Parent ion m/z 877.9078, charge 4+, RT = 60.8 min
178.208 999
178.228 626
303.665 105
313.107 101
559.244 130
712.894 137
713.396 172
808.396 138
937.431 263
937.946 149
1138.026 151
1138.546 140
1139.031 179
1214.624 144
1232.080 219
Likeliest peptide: STNQQTATDVSTSSNIEESVNHM[+15.9949]DGESLK[+114.0429]LR
Estimated confidence: 60%
Other possibilities: something unlisted - 40%
Precursor neutral mass: 3507.602 Da
Ion assignments:
178.208 999 unassigned
178.228 626 unassigned
303.665 105 unassigned
313.107 101 unassigned
559.244 130 b5
712.894 137 unassigned
713.396 172 unassigned
808.396 138 y13^2+
937.431 263 y15^2+
937.946 149 unassigned
1138.026 151 y19^2+
1138.546 140 unassigned
1139.031 179 unassigned
1214.624 144 unassigned
1232.080 219 y21^2+

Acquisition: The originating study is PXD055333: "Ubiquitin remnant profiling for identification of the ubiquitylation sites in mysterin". Biological source: Homo sapiens. The sample: strain: HEK293T; material: cells; genotype: mysterin RING finger mutant (H4014N) overexpression; extract: K-ε-GG ubiquitin remnant peptide enrichment. Peptides were generated by digestion with trypsin. Spectra from Orbitrap Fusion Lumos, fragmentation method HCD.